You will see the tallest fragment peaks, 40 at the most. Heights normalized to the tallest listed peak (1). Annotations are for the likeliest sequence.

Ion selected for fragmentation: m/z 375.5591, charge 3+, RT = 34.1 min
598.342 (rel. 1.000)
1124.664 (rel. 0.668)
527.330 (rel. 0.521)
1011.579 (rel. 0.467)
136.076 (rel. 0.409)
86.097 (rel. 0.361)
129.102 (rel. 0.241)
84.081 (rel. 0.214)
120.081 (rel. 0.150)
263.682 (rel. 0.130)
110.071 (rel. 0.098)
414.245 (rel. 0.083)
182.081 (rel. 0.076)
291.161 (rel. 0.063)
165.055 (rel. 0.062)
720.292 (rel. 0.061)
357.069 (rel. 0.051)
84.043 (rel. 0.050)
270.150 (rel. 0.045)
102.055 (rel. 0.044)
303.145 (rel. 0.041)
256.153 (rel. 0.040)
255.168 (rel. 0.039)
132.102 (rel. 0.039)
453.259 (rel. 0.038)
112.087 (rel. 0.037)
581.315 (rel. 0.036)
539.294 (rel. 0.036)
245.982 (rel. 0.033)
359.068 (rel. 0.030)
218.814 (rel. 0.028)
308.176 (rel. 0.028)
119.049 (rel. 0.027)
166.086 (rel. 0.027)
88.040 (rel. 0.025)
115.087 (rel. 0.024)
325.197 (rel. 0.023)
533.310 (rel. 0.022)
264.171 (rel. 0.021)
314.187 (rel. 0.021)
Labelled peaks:
b5 598.342
precursor 1124.664
y5 527.330
Imm-L/I 86.097
b5-NH3(2+) 291.161
y1 132.102
b8-NH3(2+) 453.259
Imm-R-NH3 112.087
b5-NH3 581.315
Imm-D 88.040
int. PAR 325.197
y5(2+) 264.171
Top candidate: RLRGDPARAL
Est. probability: 0.60
Competing matches: other [0.40]
Neutral mass: 1123.655 Da

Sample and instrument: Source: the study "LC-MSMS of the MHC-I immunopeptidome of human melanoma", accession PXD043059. Source organism: Homo sapiens. Experimental condition: extract: MHC class I immunoprecipitated peptides. There was no protease digestion in this experiment. These spectra were measured on orbitrap.